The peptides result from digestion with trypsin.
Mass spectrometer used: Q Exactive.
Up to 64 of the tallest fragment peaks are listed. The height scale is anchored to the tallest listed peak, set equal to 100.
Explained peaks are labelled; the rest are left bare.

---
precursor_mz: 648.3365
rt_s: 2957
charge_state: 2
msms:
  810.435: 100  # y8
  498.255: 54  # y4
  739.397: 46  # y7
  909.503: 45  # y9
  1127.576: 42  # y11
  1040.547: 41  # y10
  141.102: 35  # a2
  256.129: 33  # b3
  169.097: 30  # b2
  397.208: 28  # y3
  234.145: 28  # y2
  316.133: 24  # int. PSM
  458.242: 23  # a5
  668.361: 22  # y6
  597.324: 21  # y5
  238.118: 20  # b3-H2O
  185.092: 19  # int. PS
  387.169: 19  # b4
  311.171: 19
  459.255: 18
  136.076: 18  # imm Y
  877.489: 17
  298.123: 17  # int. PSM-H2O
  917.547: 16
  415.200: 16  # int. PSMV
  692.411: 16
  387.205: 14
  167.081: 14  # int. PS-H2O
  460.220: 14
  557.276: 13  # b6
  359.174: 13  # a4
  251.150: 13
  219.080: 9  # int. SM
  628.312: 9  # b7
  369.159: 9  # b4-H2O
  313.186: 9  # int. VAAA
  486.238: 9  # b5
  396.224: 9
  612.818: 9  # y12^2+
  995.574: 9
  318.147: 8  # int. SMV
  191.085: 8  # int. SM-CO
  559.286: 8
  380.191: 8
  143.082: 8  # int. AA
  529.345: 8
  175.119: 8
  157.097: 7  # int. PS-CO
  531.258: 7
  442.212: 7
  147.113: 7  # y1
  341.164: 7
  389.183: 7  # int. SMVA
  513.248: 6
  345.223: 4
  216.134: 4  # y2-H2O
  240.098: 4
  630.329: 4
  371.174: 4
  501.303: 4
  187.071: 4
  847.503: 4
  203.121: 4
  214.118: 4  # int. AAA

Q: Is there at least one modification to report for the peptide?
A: Modifications to report: none.

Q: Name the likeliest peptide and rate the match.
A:
1. APSMVAAAVTYSK | almost certain

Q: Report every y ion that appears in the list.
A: y1, y2, y3, y4, y5, y6, y7, y8, y9, y10, y11 and y12.

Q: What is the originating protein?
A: ATP synthase F(0) complex subunit g, mitochondrial (Atp5mg, Q9CPQ8), residues 12 to 24.

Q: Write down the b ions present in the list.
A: b2, b3, b4, b5, b6 and b7.

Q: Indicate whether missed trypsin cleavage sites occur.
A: The peptide contains none.